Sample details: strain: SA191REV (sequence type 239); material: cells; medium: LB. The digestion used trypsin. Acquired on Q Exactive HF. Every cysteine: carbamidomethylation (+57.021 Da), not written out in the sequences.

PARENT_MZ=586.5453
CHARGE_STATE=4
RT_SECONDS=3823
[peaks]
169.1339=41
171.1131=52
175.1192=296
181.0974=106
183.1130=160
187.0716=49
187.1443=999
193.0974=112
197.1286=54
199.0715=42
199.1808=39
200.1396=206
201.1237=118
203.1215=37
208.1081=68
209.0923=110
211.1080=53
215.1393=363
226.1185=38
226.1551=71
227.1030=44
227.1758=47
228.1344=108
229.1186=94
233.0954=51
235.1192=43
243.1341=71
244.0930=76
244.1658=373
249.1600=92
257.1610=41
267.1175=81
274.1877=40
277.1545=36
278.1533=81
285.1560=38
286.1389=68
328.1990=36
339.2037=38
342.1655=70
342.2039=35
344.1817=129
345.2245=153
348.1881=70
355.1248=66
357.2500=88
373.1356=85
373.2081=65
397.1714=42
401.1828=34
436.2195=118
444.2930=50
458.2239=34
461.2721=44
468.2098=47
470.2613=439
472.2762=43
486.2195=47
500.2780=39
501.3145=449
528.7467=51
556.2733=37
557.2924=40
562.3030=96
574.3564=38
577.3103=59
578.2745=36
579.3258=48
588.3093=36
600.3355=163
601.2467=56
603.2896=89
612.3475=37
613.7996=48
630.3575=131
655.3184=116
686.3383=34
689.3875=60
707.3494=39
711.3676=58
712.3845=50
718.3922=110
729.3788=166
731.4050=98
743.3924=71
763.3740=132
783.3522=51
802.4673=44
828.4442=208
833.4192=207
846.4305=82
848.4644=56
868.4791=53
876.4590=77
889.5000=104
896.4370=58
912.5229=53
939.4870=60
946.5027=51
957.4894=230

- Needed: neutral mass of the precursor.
  Take the m/z, subtract 1.00728, multiply what remains by 4, and you get 2342.152 Da.

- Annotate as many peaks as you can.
  y1 +R = 175.1192, y2 +V = 274.1877, y3 +A = 345.2245, y4 +V = 444.2930, y5 +G = 501.3145, y6 +E = 630.3575, y7 +T = 731.4050, y8 +D = 846.4305, b2 +NL = 228.1344, b6 = 707.3494, b9^2 +PHD = 528.7467, b11^2 +VA = 613.7996, y2-NH3 = 257.1610, y6-H2O = 612.3475, b2-NH3 = 211.1080, b12-H2O^2 = 655.3184, a2 = 200.1396, a3 = 328.1990, int(DVA) = 286.1389

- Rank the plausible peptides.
  NLQDVHPHDVATAVDTEGVAVR [0.99]